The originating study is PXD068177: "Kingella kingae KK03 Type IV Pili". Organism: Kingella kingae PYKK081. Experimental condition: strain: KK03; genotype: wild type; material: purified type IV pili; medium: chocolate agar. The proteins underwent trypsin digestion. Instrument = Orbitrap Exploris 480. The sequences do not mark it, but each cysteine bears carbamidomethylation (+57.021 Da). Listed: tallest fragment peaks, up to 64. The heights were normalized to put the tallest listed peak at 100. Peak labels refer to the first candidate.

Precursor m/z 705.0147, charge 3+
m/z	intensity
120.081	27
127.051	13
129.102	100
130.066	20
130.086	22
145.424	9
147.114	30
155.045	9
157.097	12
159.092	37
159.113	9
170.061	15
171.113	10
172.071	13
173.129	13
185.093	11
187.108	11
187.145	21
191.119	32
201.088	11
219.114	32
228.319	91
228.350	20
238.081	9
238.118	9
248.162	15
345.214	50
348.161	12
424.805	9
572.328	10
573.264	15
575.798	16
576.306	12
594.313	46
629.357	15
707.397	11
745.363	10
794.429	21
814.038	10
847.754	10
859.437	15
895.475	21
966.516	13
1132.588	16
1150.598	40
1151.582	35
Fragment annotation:
| m/z | ion |
|---|---|
| 129.102 | y1-H2O |
| 594.313 | y6 |
| 1150.598 | y12 |
| 191.119 | a2 |
| 219.114 | b2 |
| 147.114 | y1 |
| 120.081 | F immonium |
| 130.086 | y1-NH3 |
| 895.475 | y9 |
| 794.429 | y8 |
| 1132.588 | y12-H2O |
| 248.162 | y2 |
| 573.264 | b6-H2O |
| 966.516 | y10 |
| 348.161 | b3 |
| 576.306 | y6-H2O |
| 157.097 | int PS-CO |
| 707.397 | y7 |
| 185.093 | int PS |
| 201.088 | int EA |
| 171.113 | int LG |
Peptide call: AFEATATAEAPSATSLGTTSTK (prob. 90%)
Modifications: none
Backbone bonds with an ion: 10 of 21
Neutral mass: 2112.022 Da